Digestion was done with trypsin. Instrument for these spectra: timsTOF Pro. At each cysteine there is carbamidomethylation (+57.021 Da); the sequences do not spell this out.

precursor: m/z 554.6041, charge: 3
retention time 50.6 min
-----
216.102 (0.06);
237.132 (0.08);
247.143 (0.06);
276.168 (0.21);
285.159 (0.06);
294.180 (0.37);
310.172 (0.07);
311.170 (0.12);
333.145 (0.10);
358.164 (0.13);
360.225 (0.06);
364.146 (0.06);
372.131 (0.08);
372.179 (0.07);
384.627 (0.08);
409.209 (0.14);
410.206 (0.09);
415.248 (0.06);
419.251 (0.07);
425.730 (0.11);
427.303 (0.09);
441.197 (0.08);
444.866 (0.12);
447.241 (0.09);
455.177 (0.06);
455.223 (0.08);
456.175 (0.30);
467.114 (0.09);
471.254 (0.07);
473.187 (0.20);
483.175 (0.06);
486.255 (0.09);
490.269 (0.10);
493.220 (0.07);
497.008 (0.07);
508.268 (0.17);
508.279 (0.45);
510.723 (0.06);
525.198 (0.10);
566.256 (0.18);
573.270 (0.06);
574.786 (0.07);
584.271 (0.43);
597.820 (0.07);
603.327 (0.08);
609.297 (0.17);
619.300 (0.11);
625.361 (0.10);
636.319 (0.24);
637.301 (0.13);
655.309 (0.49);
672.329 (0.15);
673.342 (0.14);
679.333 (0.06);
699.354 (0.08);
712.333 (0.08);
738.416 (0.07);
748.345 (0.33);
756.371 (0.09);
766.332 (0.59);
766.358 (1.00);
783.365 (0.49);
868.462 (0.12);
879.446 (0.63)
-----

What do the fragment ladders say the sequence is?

At charge 3+, a precursor m/z of 554.6041 gives a neutral mass of 1660.790 Da.

y ions, from the C-terminus, starting at water plus a proton (19.018):
y2 294.180: +275.162 = possibly F + K
y3 409.209: +115.029 = D
y4 508.279: +99.070 = V
y6 766.358: +258.079 = possibly E + E
y7 879.446: +113.088 = L/I
Remainder from the last y ion to MH+: 782.35 = an open gap

We read the b series from the N-terminus, starting from a proton (1.007):
b(n) 455.223: +454.216 = an open gap
b(n) 584.271: +129.048 = E
b(n) 655.309: +71.038 = A
b(n) 783.365: +128.056 = Q

So far the sequence reads <454.216>EAQL<258.079>VD<275.162>, with masses in place of the unread parts. Each L may be isoleucine.

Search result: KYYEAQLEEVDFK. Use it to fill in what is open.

454.216 Da is KYY, whose residues add up to 454.222.
258.079 Da is EE, whose residues add up to 258.085.
275.162 Da is FK, whose residues add up to 275.163.
Its calculated mass is 1660.798 Da, and the precursor gives 1660.790.

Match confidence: 99%
Ions assigned:
m/z 276.168: y(2)-H2O
m/z 294.180: y(2)
m/z 372.179: internal-LEE
m/z 409.209: y(3)
m/z 455.223: b(3)
m/z 456.175: internal-YYE
m/z 473.187: internal-EEVD
m/z 490.269: y(4)-H2O
m/z 508.279: y(4)
m/z 566.256: b(4)-H2O
m/z 584.271: b(4)
m/z 619.300: y(5)-H2O
m/z 637.301: b(5)-H2O
m/z 655.309: b(5)
m/z 748.345: y(6)-H2O
m/z 766.332: b(6)-NH3
m/z 766.358: y(6)
m/z 783.365: b(6)
m/z 879.446: y(7)